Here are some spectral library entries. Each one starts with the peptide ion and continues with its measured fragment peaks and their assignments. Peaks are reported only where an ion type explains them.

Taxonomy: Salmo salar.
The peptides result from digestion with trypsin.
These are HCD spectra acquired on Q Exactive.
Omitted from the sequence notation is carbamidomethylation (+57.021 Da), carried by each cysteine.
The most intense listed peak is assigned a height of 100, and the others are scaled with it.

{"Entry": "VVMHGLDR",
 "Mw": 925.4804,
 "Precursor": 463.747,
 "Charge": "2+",
 "peaks": {"104.053": [15, "M immonium"],"110.072": [63, "H immonium"],"112.087": [5, "R-17 immonium"],"143.118": [6, "internal GL-28"],"158.091": [6, "y(1)-17"],"171.112": [4, "internal GL"],"171.149": [100, "a(2)"],"175.119": [68, "y(1)"],"195.088": [6, "internal HG"],"199.143": [45, "b(2)"],"241.112": [10, "internal MH-28"],"269.107": [24, "internal MH"],"273.119": [5, "y(2)-17"],"299.159": [90, "y(5)^2+"],"326.128": [9, "internal MHG"],"364.679": [26, "y(6)^2+"],"403.228": [7, "y(3)"],"414.213": [10, "y(7)^2+"],"423.199": [9, "internal HGLD"],"460.251": [63, "y(4)"],"597.309": [55, "y(5)"],"728.348": [63, "y(6)"],"827.422": [10, "y(7)"]}}
Probability: 99%

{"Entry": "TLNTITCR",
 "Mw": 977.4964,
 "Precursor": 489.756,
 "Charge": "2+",
 "peaks": {"133.043": [2, "C(cam) immonium"],"158.093": [3, "y(1)-17"],"175.119": [9, "y(1)"],"187.144": [100, "a(2)"],"188.103": [2, "internal NT-28"],"197.128": [2, "b(2)-18"],"198.088": [2, "internal NT-18"],"215.139": [17, "b(2)"],"216.098": [5, "internal NT"],"262.086": [2, "internal TC"],"311.172": [2, "b(3)-18"],"318.124": [3, "y(2)-17"],"329.182": [3, "b(3)"],"335.150": [2, "y(2)"],"373.685": [4, "y(6)-18^2+"],"412.219": [2, "b(4)-18"],"419.170": [4, "y(3)-17"],"430.229": [2, "b(4)"],"436.198": [15, "y(3)"],"549.282": [12, "y(4)"],"650.329": [13, "y(5)"],"746.363": [6, "y(6)-18"],"747.351": [11, "y(6)-17"],"764.372": [44, "y(6)"]}}
Probability: 99%